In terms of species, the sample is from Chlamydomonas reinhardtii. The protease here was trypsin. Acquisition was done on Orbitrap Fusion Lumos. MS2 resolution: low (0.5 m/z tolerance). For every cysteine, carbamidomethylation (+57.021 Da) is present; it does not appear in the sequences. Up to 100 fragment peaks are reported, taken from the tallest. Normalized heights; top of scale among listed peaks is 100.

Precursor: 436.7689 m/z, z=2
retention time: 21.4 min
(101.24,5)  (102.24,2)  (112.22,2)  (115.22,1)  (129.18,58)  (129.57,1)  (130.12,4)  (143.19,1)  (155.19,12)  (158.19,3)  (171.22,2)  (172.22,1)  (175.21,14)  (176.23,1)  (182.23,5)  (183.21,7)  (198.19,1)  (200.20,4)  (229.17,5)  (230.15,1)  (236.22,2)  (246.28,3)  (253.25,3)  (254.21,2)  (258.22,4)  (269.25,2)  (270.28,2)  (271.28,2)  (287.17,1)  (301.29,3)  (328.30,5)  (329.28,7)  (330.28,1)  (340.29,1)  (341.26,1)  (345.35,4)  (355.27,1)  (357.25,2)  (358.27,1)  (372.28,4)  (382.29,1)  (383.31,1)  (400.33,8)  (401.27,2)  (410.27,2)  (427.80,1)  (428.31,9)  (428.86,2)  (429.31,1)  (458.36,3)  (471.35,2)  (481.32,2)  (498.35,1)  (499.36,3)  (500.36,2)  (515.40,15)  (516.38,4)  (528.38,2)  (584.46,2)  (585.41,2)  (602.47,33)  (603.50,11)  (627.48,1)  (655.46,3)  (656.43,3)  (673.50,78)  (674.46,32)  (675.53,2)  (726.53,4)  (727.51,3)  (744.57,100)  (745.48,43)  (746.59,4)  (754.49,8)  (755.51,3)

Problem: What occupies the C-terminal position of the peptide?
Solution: The residue is arginine (R).

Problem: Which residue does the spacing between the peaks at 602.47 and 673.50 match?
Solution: gap=71.03; residue=alanine (A); residue mass=71.04

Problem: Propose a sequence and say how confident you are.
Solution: KAASGLVAR
Estimated confidence: 99%
Alternatives: none in contention

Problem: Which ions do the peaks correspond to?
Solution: a(1) (101.24); y(1)-NH3 (158.19); y(1) (175.21); b(2)-H2O (182.23); b(2)-NH3 (183.21); b(2) (200.20); y(2)-NH3 (229.17); y(2) (246.28); b(3)-H2O (253.25); y(5)^2 (258.22); b(3) (271.28); y(3) (345.35); y(4) (458.36); y(5) (515.40); y(5) M+1 (516.38); y(6) (602.47); y(6) M+1 (603.50); y(7)-H2O (655.46); y(7)-NH3 (656.43); y(7) (673.50); y(7) M+1 (674.46); y(8)-H2O (726.53); y(8) (744.57); y(8) M+1 (745.48)

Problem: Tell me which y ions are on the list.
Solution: y1, y2, y3, y4, y5, y6, y7 and y8.